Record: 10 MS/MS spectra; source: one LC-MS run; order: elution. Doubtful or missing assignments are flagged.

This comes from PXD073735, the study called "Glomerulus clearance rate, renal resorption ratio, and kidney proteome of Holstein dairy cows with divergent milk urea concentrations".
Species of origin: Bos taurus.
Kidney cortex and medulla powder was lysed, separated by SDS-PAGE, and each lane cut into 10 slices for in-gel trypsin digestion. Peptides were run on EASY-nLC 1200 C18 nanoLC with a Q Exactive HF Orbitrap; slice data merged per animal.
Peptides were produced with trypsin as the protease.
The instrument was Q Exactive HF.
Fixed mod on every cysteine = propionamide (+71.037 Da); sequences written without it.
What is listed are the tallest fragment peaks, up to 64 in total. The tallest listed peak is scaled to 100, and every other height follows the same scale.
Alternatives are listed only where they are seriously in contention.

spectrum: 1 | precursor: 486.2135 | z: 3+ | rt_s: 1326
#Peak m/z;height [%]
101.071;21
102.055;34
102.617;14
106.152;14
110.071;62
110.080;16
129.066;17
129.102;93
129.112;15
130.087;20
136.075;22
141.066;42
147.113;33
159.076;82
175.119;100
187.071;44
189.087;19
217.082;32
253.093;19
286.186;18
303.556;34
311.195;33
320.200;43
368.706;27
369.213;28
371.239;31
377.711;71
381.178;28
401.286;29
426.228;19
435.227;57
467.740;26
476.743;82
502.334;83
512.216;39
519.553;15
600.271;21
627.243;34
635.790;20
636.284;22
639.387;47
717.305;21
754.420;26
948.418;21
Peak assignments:
147.11	y1
381.18	y3
512.22	y4
627.24	y5
600.27	y10^2
635.79	y11^2
187.07	b2
717.31	b7
129.10	y1-18
130.09	y1-17
159.08	a2
102.06	Imm-E
Likeliest peptide: GEASKEDIDMAM[+31.9898]K
P(correct): 85%
Modifications: dioxidation on M12

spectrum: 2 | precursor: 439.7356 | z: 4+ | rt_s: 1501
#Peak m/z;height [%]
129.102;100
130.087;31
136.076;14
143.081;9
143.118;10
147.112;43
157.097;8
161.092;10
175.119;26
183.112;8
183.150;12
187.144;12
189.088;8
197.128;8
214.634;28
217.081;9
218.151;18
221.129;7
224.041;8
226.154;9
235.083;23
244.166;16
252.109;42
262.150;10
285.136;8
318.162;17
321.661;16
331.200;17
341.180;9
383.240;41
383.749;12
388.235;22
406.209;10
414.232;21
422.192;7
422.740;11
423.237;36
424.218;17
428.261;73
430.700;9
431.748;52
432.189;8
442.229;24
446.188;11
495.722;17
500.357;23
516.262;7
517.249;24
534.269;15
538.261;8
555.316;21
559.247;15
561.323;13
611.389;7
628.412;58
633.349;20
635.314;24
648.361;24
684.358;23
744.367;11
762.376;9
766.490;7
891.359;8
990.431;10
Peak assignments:
175.12	y1
428.26	y4
214.63	y4^2
766.49	y7
383.75	y7^2
891.36	b8
446.19	b8^2
990.43	b9
495.72	b9^2
157.10	a2
136.08	Imm-Y
Likeliest peptide: PSTM[+15.9949]THGYVPIKPGVR
P(correct): 30%

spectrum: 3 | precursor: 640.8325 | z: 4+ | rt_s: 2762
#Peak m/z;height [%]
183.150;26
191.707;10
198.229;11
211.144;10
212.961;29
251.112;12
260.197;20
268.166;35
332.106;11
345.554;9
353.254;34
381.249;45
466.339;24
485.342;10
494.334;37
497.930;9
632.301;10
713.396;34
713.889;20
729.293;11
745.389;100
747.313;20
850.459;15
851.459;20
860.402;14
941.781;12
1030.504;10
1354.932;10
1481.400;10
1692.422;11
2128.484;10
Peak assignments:
485.34	y4
745.39	y12^2
850.46	y14^2
632.30	b6
747.31	b7
860.40	b8
713.40	y12-64^2
729.29	b7-18
Likeliest peptide: QVTSSEDLPIPM[+15.9949]ENPYKEPLKK at M+1
P(correct): 55%

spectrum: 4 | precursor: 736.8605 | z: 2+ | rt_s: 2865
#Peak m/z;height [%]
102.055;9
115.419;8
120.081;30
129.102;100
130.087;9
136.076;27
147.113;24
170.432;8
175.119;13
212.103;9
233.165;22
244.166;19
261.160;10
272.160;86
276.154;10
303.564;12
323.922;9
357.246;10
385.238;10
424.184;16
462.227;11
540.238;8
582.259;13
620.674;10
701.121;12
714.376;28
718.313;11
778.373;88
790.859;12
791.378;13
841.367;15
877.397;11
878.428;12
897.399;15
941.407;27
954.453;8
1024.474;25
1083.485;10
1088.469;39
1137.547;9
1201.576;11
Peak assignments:
147.11	y1
778.37	y7
941.41	y8
1088.47	y9
1201.58	y10
272.16	b3
385.24	b4
129.10	y1-18
130.09	y1-17
714.38	y7-64
1024.47	y9-64
244.17	a3
357.25	a4
233.17	IF-28 internal
261.16	IF internal
120.08	Imm-F
Likeliest peptide: TGIIFM[+31.9898]PGTTQM[+15.9949]K
P(correct): 25%
Lower-ranked matches: TGIIFM[+31.9898]P[+15.9949]GTTQMK, 15%
The peaks do not settle the modification site.

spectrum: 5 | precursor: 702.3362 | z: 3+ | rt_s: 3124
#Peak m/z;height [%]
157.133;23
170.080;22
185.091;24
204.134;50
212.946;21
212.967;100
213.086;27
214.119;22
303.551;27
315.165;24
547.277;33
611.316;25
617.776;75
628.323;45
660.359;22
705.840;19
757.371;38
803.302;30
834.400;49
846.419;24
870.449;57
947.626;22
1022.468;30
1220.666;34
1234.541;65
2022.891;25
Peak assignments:
204.13	y2
547.28	y5
660.36	y6
834.40	y7
1022.47	y9
1234.54	y11
617.78	y11^2
315.17	b5^2
757.37	b6
870.45	b7
611.32	b5-18
185.09	PD-28 internal
213.09	PD internal
Likeliest peptide: LEKEEQIPDGMCIDVEGK at M+1
P(correct): 90%
Modifications: only the fixed ones

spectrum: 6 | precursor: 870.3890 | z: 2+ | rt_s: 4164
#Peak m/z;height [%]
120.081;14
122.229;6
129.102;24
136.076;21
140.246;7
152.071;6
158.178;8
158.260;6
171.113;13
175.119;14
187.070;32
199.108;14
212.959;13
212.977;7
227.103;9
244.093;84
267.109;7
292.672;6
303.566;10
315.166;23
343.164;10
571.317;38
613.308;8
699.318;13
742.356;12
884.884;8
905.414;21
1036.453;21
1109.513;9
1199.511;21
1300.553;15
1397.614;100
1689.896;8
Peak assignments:
175.12	y1
613.31	y4
742.36	y5
905.41	y6
1036.45	y7
1199.51	y8
1300.55	y9
1397.61	y10
699.32	y10^2
187.07	b2
244.09	b3
343.16	b4
315.17	a4
171.11	PT-28 internal
199.11	PT internal
120.08	Imm-F
136.08	Imm-Y
Likeliest peptide: DAGVPTYMYEFQYR
P(correct): 99%
Modifications: none

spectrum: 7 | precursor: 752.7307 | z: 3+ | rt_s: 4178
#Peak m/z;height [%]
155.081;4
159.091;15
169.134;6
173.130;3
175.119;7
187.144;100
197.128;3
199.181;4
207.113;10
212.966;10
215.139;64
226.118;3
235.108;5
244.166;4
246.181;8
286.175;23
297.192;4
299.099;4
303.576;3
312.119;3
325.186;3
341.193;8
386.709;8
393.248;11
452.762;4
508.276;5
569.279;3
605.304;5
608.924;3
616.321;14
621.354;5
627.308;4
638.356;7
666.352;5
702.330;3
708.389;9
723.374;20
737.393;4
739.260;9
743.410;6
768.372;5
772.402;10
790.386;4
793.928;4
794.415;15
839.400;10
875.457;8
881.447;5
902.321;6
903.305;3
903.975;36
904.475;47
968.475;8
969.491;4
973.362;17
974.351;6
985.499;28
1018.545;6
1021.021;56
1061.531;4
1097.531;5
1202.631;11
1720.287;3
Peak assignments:
246.18	y2
393.25	y3
197.13	y3^2
508.28	y4
621.35	y5
708.39	y6
452.76	y8^2
1018.55	y10
1202.63	y12
737.39	y14^2
793.93	y15^2
875.46	y16^2
903.98	y17^2
985.50	y18^2
1021.02	y19^2
215.14	b2
286.18	b3
187.14	a2
155.08	GP internal
207.11	AY-28 internal
235.11	AY internal
904.48	y17^2+i
Likeliest peptide: TLAYGYIRDPSGGPVSLDFVK at M+1
P(correct): 99%
Modifications: none

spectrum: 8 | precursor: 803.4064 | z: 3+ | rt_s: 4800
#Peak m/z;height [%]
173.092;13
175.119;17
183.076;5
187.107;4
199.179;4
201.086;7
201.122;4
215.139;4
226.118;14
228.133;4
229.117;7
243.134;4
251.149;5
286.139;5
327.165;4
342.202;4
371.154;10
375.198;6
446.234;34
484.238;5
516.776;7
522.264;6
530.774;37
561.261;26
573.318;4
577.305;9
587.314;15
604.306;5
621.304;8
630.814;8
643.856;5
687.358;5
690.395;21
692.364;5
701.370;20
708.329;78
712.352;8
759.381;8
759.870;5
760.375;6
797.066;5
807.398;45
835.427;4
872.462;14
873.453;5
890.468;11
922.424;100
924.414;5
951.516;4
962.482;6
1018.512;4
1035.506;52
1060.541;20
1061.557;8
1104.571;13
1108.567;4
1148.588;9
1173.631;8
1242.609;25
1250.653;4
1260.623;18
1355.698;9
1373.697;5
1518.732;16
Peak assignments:
175.12	y1
375.20	y3
446.23	y4
561.26	y5
708.33	y6
807.40	y7
922.42	y8
1035.51	y9
1148.59	y10
1518.73	y14
759.87	y14^2
1104.57	y20^2
201.09	b2
890.47	b8
1260.62	b12
630.81	b12^2
1373.70	b13
687.36	b13^2
183.08	b2-18
759.38	b7-18
872.46	b8-18
873.45	b8-17
1242.61	b12-18
1355.70	b13-18
173.09	a2
201.12	LD-28 internal
215.14	TI internal
226.12	PQ internal
229.12	LD internal
243.13	EI internal
251.15	IH internal
327.17	PQT internal
342.20	ILD internal
371.15	PSGE internal
484.24	PSGEI internal
577.31	PQTIH internal
690.40	PQTIHL internal
760.38	y14^2+i
Likeliest peptide: Q[+0.9840]APQTIHLPSGEILDVFDAAER
P(correct): 98%
Modifications: deamidation on Q1

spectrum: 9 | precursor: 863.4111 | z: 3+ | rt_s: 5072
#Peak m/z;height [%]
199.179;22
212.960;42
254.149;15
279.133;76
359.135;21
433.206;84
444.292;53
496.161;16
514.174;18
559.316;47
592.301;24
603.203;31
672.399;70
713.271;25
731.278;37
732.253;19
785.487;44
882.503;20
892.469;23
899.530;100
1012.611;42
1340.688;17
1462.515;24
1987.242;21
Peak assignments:
444.29	y4
559.32	y5
672.40	y6
785.49	y7
899.53	y8
1012.61	y9
731.28	b7
1462.52	b13
882.50	y8-17
514.17	b5-18
713.27	b7-18
359.14	PM[+15.9949]N internal
603.20	PM[+15.9949]NED internal
Likeliest peptide: EEGSEQAPM[+15.9949]NEDELINLIDGVLR at M+1
P(correct): 80%

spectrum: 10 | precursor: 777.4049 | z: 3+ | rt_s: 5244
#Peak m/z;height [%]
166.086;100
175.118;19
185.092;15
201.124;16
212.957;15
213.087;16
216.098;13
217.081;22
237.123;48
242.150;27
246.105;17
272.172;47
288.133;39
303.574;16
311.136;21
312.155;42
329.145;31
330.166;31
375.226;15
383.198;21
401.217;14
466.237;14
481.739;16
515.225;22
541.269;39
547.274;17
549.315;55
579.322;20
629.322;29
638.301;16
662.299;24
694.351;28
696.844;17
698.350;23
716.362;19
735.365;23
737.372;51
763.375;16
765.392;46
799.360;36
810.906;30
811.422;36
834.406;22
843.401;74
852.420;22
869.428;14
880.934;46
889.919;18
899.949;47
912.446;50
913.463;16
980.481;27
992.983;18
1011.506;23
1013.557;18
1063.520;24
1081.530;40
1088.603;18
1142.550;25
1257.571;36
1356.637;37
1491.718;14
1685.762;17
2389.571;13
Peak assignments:
166.09	y1
237.12	y2
466.24	b5
579.32	b6
694.35	b7
765.39	b8
383.20	b8^2
852.42	b9
980.48	b10
1081.53	b11
541.27	b11^2
696.84	b14^2
1491.72	b15
834.41	b9-18
481.74	b10-18^2
1063.52	b11-18
638.30	b13-18^2
737.37	b15-18^2
810.91	b16-18^2
312.16	PDV internal
Likeliest peptide: GIHSAIDASQTPDVVFASILAAF
P(correct): 99%
Modifications: none